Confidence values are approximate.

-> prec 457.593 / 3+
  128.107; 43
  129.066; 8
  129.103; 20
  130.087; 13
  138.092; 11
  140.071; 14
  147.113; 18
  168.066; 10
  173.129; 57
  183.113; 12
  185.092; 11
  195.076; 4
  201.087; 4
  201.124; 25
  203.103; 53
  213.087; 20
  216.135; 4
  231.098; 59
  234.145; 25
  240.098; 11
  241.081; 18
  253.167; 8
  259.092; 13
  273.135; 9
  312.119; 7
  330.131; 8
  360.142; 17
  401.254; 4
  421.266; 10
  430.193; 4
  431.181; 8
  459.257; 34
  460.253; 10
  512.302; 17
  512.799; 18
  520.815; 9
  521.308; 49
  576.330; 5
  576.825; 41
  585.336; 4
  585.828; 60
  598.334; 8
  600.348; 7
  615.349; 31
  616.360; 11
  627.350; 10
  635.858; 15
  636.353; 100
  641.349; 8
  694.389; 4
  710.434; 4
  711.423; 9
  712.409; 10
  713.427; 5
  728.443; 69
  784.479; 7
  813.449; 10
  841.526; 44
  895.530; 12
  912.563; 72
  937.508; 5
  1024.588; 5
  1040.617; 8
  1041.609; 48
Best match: VTEQ(+0.98)ALLRPQSK
Confidence: very high, 99%
Elemental formula: C59H103N17O20
Calculated monoisotopic mass: 1369.7565 Da
Bond coverage: 9 of 11
Source protein: Pleckstrin homology domain-containing family A member 1 (PLEKHA1, Q9HB21)
Residues: 370-381
Species: Homo sapiens
Neutral mass: 1369.757 Da
Order not shown by the fragments: L7-R8, P9-Q10
Ions assigned: y(11)^2 at 636.353, y(8) at 912.563, y(6) at 728.443, y(10)^2 at 585.828, internal-TE at 231.098, a(2) at 173.129, internal-TE-CO at 203.103, y(9)^2 at 521.308, y(9) at 1041.609, y(7) at 841.526, y(10)-H2O^2 at 576.825, y(4) at 459.257, b(2) at 201.124, y(2) at 234.145, y(1)-H2O at 129.103, internal-TE-H2O at 213.087, y(9)-NH3^2 at 512.799, internal-EQ(+0.98)-H2O at 241.081, y(1) at 147.113, internal-TEQ(+0.98) at 360.142, y(9)-H2O^2 at 512.302, y(1)-NH3 at 130.087, internal-EQ(+0.98) at 259.092, y(8)-NH3 at 895.530, b(2)-H2O at 183.113, y(11)-H2O^2 at 627.350, y(7)^2 at 421.266, internal-TEQ(+0.98)A at 431.181, internal-EQ(+0.98)A at 330.131, y(5)-NH3 at 598.334, internal-EQ(+0.98)A-H2O at 312.119, y(9)-NH3 at 1024.588, y(2)-H2O at 216.135, y(6)-H2O at 710.434, internal-Q(+0.98)A at 201.087

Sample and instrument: In terms of species, the sample is from Homo sapiens. Enzyme used for proteolysis: trypsin. The peptide ions were fragmented by HCD.